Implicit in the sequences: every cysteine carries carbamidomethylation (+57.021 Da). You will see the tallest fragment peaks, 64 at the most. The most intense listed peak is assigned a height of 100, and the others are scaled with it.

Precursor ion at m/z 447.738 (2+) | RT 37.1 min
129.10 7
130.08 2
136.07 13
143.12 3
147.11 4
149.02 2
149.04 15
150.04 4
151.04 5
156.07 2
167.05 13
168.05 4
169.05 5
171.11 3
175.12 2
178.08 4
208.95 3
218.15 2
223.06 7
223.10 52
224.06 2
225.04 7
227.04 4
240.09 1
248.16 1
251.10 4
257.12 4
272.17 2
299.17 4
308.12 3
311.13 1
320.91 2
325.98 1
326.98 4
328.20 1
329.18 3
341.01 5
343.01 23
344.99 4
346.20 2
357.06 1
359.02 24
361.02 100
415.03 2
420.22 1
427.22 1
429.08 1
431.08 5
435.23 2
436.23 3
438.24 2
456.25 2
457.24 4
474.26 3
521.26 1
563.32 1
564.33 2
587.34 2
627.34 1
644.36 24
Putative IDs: {"SYGLQQAK": "confident, 99%"}
PTMs: none
Molecular formula: C39H63N11O13
Neutral mass: 893.461 Da
Residues the ladder does not order: S1-Y2
Assignments:
129.10,y1-H2O
130.08,y1-NH3
136.07,imm Y
147.11,y1
218.15,y2
223.10,a2
251.10,b2
299.17,GLQ internal
308.12,b3
328.20,y3-H2O
329.18,y3-NH3
346.20,y3
427.22,GLQQ internal
456.25,y4-H2O
457.24,y4-NH3
474.26,y4
587.34,y5
627.34,y6-NH3
644.36,y6

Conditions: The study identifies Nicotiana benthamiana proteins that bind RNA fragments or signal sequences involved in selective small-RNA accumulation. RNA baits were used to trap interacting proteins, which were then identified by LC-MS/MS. The sample: organism: Nicotiana benthamiana. The sample was digested using trypsin. Precursors were fragmented using HCD; instrument: Orbitrap Exploris 480.